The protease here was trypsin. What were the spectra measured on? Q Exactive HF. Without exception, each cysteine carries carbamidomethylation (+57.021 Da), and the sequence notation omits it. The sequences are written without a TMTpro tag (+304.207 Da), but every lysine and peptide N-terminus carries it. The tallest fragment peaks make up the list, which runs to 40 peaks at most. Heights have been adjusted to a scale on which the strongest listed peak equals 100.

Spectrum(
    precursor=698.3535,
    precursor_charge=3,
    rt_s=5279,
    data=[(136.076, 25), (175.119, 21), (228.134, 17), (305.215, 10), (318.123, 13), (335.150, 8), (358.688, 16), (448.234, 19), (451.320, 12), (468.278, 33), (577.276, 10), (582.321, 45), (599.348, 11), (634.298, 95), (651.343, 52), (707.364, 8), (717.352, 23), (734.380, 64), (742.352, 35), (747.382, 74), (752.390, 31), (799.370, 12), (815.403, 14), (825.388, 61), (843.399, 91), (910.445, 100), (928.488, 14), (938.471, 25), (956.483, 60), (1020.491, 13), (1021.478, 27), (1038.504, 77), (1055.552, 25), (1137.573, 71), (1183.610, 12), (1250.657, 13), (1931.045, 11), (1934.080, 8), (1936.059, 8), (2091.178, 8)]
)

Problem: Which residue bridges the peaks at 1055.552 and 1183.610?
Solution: Between the peaks lies a gap of 128.058, matching glutamine (Q), for which the residue mass is 128.059.

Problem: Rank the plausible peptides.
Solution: YNCTIVQYIGELCR, confident, 99%

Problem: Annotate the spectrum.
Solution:
- 136.076: imm. Y
- 175.119: y1
- 228.134: int. VQ
- 305.215: tag ion
- 318.123: y2-NH3
- 335.150: y2
- 448.234: y3
- 468.278: b1
- 577.276: y4
- 582.321: b2
- 634.298: y5
- 742.352: b3
- 747.382: y6
- 815.403: a4
- 825.388: b4-H2O
- 843.399: b4
- 910.445: y7
- 928.488: a5
- 938.471: b5-H2O
- 956.483: b5
- 1020.491: y8-H2O
- 1021.478: y8-NH3
- 1038.504: y8
- 1055.552: b6
- 1137.573: y9
- 1183.610: b7
- 1250.657: y10

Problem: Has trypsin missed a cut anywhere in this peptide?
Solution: None present.